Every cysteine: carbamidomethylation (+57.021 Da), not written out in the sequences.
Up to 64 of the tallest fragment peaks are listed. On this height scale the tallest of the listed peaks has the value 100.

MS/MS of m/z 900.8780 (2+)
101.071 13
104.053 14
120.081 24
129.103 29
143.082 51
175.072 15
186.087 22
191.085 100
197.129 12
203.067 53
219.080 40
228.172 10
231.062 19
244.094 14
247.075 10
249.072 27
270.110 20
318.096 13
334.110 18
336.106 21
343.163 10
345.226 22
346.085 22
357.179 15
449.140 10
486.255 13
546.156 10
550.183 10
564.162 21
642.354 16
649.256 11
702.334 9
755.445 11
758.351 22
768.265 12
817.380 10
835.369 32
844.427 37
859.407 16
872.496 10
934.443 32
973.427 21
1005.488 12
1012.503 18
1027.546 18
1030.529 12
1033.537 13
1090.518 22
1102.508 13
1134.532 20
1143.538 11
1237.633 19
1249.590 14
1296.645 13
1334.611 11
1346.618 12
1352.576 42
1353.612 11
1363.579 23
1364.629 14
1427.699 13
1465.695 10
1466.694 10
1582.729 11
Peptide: SMDDDFGVVKEEISDD
Certainty: 99%
Other contenders: none
Error: +0.4 ppm; Protein match: Segment polarity protein dishevelled homolog DVL-3 (DVL3, Q92997); Residues: 48-63; Observed mass: 1799.741 Da; Cleavage: one end was not made by the enzyme
Identified fragments: 191.085 a2, 1352.576 b12, 219.080 b2, 835.369 y7, 934.443 y8, 249.072 y2, 120.081 Imm-F, 1090.518 y10, 336.106 y3, 564.162 b5, 231.062 y2-H2O, 334.110 b3, 104.053 Imm-M, 318.096 y3-H2O, 768.265 b7, 1334.611 y12-H2O, 449.140 b4, 546.156 b5-H2O

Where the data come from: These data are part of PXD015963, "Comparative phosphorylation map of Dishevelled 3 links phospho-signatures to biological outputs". Source organism: Homo sapiens. Sample details: strain: HEK293T; material: cells, anti-FLAG immunoprecipitate (DVL3 gel band); genotype: FLAG-DVL3 overexpression; treatment: PKCδ co-expression; extract: TiO2 phosphopeptide enrichment. The proteins had been digested by trypsin. The mass spectrometer used was LTQ Orbitrap Elite, with HCD as the fragmentation method.